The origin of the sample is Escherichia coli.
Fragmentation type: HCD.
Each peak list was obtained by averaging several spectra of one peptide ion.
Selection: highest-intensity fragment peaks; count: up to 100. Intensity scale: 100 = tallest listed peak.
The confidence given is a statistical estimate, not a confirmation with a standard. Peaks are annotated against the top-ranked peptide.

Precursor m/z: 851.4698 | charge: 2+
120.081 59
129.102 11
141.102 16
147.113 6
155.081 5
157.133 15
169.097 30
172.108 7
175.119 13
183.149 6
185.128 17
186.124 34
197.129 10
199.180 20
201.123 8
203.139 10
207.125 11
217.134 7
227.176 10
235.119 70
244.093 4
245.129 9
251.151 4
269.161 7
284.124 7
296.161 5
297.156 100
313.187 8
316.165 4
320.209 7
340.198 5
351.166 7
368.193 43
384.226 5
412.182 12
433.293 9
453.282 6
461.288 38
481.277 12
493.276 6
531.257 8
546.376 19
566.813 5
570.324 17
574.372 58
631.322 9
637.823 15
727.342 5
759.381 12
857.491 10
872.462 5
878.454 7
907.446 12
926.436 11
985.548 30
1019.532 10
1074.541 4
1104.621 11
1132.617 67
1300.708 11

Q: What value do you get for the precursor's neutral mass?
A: The neutral mass is 1700.925 Da, from (m/z − 1.00728) × 2.

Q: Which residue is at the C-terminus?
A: Alanine, written A.

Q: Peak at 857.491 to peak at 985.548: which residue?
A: The spacing comes out at 128.057. That corresponds to glutamine (Q), residue mass 128.059.

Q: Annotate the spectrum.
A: 203.139 y2 +LA, 570.324 y6, 227.176 b2 +LL, 461.288 b4 +PH, 574.372 b5 +I, 857.491 b8 +PAD, 985.548 b9 +Q, 493.276 b9²⁺, 1132.617 b10 +F, 566.813 b10²⁺, 1300.708 b12 +PA, 185.128 y2-H2O, 384.226 y4-H2O, 199.180 a2, 433.293 a4, 546.376 a5, 1104.621 a10, 284.124 internal-PAD, 297.156 internal-PAQ, 313.187 internal-QAL, 316.165 internal-FPA, 368.193 internal-PAQA, 412.182 internal-PADQ, 481.277 internal-PAQAL, 631.322 internal-PHIPAD, 120.081 imm. F

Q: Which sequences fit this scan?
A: {"LLPHIPADQFPAQALA": "almost certain, 99%"}